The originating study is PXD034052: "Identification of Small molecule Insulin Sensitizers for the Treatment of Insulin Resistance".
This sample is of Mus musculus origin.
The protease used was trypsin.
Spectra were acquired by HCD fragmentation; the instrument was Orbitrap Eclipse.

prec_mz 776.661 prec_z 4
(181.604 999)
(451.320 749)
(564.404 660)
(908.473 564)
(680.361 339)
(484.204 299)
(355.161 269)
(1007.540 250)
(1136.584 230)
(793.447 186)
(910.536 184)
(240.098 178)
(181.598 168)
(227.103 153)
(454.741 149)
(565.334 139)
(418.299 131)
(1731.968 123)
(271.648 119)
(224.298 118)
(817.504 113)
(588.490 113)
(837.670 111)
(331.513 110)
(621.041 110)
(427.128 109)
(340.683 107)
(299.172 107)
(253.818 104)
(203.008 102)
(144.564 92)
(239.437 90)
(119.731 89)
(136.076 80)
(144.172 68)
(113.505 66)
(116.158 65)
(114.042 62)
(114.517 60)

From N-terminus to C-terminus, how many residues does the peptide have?
The peptide has 21 residues.

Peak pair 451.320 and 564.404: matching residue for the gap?
Difference 113.084, in line with leucine or isoleucine (L/I) (residue mass 113.084).

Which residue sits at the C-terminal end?
Lysine (K).

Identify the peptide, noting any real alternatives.
(+304.21)-LM(+15.99)DLDVEQLGIPEQEYSC(+57.02)VIK(+304.21) - 99%

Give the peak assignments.
451.320 = y1 | 564.404 = y2 | 910.536 = y5 | 418.299 = b1 | 565.334 = b2 | 680.361 = b3 | 793.447 = b4 | 908.473 = b5 | 1007.540 = b6 | 1136.584 = b7 | 227.103 = int PE | 299.172 = int QLG | 355.161 = int PEQ | 484.204 = int PEQE | 136.076 = immonium Y

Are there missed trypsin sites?
No missed sites.

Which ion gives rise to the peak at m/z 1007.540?
The peak at m/z 1007.540 is assigned to b6, which represents the first 6 residues (LMDLDV), charge 1+.